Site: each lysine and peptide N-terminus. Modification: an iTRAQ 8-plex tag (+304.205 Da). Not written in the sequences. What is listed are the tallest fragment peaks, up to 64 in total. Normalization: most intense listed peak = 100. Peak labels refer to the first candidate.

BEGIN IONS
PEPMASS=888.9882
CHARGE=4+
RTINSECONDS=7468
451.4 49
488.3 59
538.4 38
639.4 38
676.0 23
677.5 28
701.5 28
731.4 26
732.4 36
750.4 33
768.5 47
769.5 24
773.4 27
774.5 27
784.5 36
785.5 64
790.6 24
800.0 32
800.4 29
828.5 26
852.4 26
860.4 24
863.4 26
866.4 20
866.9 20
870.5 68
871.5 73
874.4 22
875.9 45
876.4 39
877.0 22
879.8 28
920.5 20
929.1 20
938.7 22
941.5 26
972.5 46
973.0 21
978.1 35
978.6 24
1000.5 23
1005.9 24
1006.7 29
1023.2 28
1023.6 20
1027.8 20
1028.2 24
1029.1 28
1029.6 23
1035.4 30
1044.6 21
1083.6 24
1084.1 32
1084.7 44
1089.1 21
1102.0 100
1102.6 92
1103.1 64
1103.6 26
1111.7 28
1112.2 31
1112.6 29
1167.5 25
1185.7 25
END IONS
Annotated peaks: 451.4: y(1) +K; 538.4: y(2) +S; 639.4: y(3) +T; 768.5: y(4) +E; 938.7: y(6) +GI; 676.0: y(10)++; 978.1: y(13)++ +DGK; 1027.8: y(14)++ +V; 1084.7: b(7); 1185.7: b(8) +T; 1102.0: b(14)++; 920.5: y(12)++ or y(6)-H2O; 769.5: y(4) M+1
Peptide call: YFPDGTVTWQVDGKPLTTGIETSK
Probability correct: 99%
Mass error: -1.2 ppm; Backbone bonds with an ion: 10 of 23; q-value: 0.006; Residues the ladder does not order: Y1-V7, W9-Q10, D12-K14, P15-T18, G19-I20

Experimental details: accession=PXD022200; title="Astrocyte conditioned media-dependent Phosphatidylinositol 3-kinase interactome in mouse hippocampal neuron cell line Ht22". The biological material was derived from Mus musculus. Recorded for this sample: strain: Ht22; material: cells; extract: PI3K p85 immunoprecipitate; mixed channels: astrocyte conditioned media x3, cell-free media x3, blocking-peptide negative control. Digestion of the proteins employed trypsin. Instrument used: Orbitrap Fusion. Fragmentation used: CID. The fragment scans are low resolution (about ±0.5 m/z).